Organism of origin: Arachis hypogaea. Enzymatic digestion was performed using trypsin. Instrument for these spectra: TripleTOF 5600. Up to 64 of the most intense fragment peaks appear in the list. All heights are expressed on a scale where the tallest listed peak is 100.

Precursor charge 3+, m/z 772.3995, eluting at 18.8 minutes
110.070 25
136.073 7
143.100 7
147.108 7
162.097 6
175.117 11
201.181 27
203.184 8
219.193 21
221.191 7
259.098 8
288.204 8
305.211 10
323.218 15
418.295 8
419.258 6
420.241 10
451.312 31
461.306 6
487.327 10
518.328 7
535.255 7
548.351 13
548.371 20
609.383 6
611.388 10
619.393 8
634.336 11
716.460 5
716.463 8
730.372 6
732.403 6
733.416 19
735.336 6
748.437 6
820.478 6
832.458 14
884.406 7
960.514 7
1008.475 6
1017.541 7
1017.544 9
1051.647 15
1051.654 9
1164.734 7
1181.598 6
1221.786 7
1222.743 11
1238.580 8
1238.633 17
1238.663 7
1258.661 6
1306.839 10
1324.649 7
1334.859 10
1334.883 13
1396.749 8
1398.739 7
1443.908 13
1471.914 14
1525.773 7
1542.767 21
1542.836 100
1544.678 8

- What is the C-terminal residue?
  Lysine, K.

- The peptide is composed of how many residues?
  The peptide has 17 residues.

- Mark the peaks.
  451.312 → y1
548.371 → y2
619.393 → y3
820.478 → y5
420.241 → b1
535.255 → b2
634.336 → b3
733.416 → b4
832.458 → b5
960.514 → b7
1017.544 → b8
305.211 → cleaved tag

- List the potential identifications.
  * [iTRAQ8plex]-N[Deamidated]DVVVAGGMESMSNAPK[iTRAQ8plex] [98%]

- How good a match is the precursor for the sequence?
  The computed m/z is 772.3992; the error is therefore +0.4 ppm.